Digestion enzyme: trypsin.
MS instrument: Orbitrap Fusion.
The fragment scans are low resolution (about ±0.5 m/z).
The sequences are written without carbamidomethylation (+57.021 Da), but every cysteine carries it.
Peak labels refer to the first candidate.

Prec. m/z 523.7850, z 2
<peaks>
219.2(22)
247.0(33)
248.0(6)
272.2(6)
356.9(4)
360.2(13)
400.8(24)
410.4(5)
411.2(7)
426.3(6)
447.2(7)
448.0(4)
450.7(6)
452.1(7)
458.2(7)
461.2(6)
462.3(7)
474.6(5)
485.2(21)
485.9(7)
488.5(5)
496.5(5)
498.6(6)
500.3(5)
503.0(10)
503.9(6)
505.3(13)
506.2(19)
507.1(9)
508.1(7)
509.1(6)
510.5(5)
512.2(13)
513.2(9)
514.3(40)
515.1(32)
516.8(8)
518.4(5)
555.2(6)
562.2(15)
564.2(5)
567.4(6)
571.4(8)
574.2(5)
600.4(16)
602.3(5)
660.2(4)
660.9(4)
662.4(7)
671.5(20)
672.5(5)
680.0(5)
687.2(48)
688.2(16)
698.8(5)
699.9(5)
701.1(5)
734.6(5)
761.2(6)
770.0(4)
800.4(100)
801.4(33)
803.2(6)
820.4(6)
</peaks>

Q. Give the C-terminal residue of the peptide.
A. Arginine, R.

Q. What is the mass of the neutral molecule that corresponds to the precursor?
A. 1045.555 Da, where the mass equals 2 times (m/z − 1.00728).

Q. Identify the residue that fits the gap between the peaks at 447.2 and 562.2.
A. gap=115.0; residue=aspartate (D); residue mass=115.0

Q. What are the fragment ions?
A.
- a_2, 219.2
- b_2, 247.0
- b_3, 360.2
- y_7++, 400.8
- b_4, 447.2
- y_4, 485.2
- b_5, 562.2
- y_5, 600.4
- y_6, 687.2
- y_6 iso1, 688.2
- y_7, 800.4
- y_7 iso1, 801.4

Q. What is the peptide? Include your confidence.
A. FVISDPVNR
Certainty: confident

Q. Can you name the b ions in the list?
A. b2, b3, b4 and b5.

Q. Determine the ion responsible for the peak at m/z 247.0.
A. The ion b_2 accounts for m/z 247.0: the first 2 residues (FV), charge 1+.

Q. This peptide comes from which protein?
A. Uncharacterized protein (KP509_13G079500, A0A8T2TMR9), residues 252 to 260.

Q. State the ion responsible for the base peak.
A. mz=800.4; ion=y_7; description=the last 7 residues (ISDPVNR), charge 1+